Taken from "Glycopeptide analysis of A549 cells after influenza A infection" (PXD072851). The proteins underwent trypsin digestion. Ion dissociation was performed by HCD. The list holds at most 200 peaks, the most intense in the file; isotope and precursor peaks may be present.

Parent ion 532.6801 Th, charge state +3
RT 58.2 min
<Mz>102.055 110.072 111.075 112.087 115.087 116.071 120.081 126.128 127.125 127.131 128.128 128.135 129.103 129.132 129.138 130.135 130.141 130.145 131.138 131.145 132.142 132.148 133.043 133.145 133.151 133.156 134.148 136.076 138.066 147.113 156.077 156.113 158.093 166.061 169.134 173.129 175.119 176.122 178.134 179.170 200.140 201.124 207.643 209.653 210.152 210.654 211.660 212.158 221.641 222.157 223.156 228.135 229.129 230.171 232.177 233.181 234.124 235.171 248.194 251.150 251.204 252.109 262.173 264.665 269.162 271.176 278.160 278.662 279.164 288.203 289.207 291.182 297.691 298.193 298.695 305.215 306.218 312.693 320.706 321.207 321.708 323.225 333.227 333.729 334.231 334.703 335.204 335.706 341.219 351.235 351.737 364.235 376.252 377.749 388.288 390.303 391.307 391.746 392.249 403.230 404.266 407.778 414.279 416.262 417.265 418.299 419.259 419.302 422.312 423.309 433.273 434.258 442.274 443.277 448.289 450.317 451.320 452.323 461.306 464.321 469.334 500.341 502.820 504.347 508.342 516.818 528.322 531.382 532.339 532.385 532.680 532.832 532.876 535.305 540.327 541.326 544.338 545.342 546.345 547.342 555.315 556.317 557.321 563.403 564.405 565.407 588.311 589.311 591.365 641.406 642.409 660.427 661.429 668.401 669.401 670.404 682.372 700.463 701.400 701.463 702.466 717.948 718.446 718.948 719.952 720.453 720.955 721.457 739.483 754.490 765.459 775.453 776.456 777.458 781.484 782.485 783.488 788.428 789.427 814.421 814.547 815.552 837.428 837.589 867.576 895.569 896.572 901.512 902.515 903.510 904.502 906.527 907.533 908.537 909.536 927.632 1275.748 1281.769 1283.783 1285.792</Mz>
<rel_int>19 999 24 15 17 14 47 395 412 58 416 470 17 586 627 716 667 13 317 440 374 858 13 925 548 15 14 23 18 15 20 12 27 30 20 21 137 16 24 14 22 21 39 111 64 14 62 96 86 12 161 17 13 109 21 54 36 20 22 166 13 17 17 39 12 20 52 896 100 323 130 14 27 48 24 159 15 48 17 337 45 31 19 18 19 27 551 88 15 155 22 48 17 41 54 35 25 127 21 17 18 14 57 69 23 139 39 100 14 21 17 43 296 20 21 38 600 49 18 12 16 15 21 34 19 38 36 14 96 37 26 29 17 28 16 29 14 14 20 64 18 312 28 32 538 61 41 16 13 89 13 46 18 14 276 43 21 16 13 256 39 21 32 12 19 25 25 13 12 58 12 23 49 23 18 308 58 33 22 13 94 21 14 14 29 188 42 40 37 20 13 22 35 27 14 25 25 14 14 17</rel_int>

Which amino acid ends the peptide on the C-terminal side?
Lysine, written K.

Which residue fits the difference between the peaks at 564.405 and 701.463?
A gap of 137.058 fits histidine (H), residue mass 137.059.

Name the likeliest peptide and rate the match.
[TMTpro]-HNLLLHLK[TMTpro] (99%)

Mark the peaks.
110.072 (H immonium); 111.075 (H immonium iso1); 126.128 (reporter ion); 127.125 (reporter ion); 127.131 (reporter ion); 128.128 (reporter ion); 128.135 (reporter ion); 129.132 (reporter ion); 129.138 (reporter ion); 130.135 (reporter ion); 130.141 (reporter ion); 130.145 (reporter ion); 131.138 (reporter ion); 131.145 (reporter ion); 132.142 (reporter ion); 132.148 (reporter ion); 133.145 (reporter ion); 133.151 (reporter ion); 133.156 (reporter ion); 134.148 (reporter ion); 200.140 (int. NL-CO); 221.641 (b1++); 223.156 (int. LH-CO); 228.135 (int. NL); 251.150 (int. LH); 278.662 (b2++); 279.164 (b2++ iso1); 305.215 (tag ion); 306.218 (tag ion iso1); 335.204 (b3++); 335.706 (b3++ iso1); 341.219 (int. NLL); 351.235 (y3++); 351.737 (y3++ iso1); 364.235 (int. LLH); 391.746 (b4++); 392.249 (b4++ iso1); 407.778 (y4++); 414.279 (a1+); 442.274 (b1+); 443.277 (b1+ iso1); 448.289 (b5++); 451.320 (y1+); 452.323 (y1+ iso1); 464.321 (y5++); 516.818 (b6++); 528.322 (a2+); 532.680 (p+++); 556.317 (b2+); 557.321 (b2+ iso1); 564.405 (y2+); 565.407 (y2+ iso1); 641.406 (a3+); 642.409 (a3+ iso1); 669.401 (b3+); 670.404 (b3+ iso1); 701.463 (y3+); 702.466 (y3+ iso1); 754.490 (a4+); 765.459 (b4-NH3+); 782.485 (b4+); 783.488 (b4+ iso1); 814.547 (y4+); 815.552 (y4+ iso1); 867.576 (a5+); 895.569 (b5+); 896.572 (b5+ iso1); 927.632 (y5+)

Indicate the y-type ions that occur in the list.
y1, y2, y3, y4 and y5.

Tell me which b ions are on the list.
b1, b2, b3, b4, b5 and b6.

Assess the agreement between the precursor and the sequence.
The computed m/z is 532.6796; the error is therefore +1.0 ppm.